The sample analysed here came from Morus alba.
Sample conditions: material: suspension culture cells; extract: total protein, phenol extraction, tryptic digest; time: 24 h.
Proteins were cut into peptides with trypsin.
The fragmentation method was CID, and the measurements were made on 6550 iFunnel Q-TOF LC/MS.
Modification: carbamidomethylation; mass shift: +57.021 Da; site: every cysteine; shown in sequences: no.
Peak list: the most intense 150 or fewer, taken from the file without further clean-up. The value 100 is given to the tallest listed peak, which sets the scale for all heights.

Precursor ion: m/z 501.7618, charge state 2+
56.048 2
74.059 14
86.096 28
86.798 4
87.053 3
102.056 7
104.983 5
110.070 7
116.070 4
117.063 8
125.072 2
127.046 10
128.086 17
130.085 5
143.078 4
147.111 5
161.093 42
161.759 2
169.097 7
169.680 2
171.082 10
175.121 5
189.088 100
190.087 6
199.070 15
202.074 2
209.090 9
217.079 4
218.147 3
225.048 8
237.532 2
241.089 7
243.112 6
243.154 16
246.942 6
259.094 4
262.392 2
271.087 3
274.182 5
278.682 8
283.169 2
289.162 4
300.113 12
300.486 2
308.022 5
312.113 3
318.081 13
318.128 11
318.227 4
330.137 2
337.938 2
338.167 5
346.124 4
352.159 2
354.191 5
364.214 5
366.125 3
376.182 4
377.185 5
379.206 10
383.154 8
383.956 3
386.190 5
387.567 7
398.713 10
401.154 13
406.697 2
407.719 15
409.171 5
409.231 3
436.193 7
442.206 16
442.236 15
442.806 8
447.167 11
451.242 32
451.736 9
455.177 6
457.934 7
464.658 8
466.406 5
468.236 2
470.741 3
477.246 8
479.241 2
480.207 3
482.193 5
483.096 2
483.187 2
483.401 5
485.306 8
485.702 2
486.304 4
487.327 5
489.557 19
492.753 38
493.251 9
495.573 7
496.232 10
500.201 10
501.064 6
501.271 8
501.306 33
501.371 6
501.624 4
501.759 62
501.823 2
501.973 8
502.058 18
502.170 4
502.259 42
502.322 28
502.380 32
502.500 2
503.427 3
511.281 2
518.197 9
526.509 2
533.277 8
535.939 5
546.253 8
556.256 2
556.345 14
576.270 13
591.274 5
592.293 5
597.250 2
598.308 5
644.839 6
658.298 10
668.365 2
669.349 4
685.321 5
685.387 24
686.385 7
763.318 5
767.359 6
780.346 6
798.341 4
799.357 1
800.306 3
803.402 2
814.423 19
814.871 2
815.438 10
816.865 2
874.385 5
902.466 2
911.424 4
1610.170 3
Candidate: TSEEAPAVAK
Certainty: 99%
Next best: -
Theoretical neutral mass: 1001.5029 Da
Mass error: +6.1 ppm
Share of listed intensity explained: 40%
Backbone bonds with an ion: 7 of 9
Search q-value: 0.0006
Stretches of unproven order: P6-V8
Fragment ions: 74.059 -> a1 | 130.085 -> y1-NH3 | 147.111 -> y1 | 161.093 -> a2 | 169.097 -> internal AP | 189.088 -> b2 | 199.070 -> internal SE-H2O | 217.079 -> internal SE | 218.147 -> y2 | 243.154 -> y5^2 | 300.113 -> b3-H2O | 318.128 -> b3 | 346.124 -> internal SEE | 398.713 -> y8-H2O^2 | 407.719 -> y8^2 | 442.236 -> y9-H2O^2 | 447.167 -> b4 | 451.242 -> y9^2 | 485.306 -> y5 | 486.304 -> y5 iso1 | 492.753 -> precursor-H2O^2 | 493.251 -> precursor-H2O^2 iso1 | 501.759 -> precursor^2 | 518.197 -> b5 | 556.345 -> y6 | 597.250 -> b6-H2O | 668.365 -> y7-NH3 | 685.387 -> y7 | 686.385 -> y7 iso1 | 767.359 -> b8-H2O | 814.423 -> y8